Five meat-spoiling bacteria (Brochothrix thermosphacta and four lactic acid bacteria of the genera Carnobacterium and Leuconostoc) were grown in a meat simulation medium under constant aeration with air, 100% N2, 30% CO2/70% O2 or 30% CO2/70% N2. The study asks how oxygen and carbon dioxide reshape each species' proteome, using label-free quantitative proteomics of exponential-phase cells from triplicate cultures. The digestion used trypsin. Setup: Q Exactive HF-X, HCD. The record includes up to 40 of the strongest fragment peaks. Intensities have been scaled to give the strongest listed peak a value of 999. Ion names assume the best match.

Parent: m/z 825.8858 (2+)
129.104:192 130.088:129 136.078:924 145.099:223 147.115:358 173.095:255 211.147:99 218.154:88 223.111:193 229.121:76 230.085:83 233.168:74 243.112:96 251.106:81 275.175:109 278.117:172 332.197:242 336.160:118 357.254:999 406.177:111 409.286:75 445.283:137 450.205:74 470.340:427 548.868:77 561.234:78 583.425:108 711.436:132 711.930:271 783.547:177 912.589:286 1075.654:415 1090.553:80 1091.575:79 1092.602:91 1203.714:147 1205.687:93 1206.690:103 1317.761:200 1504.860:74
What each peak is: imm(Y) = 136.078, y1 = 147.115, a2 = 223.111, y1-NH3 = 130.088, b2 = 251.106, y8 = 1090.553
Top hit: SYYM[Oxidation]LDFLYYEK 0.90
Mods: oxidation on M4
Molecular formula: C80H107N13O23S
Calculated monoisotopic mass: 1649.7323 Da
Explained intensity: 23%
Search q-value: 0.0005
Measured neutral mass: 1649.757 Da
Residues the ladder does not order: S1-Y2, Y3-M4, L5-E11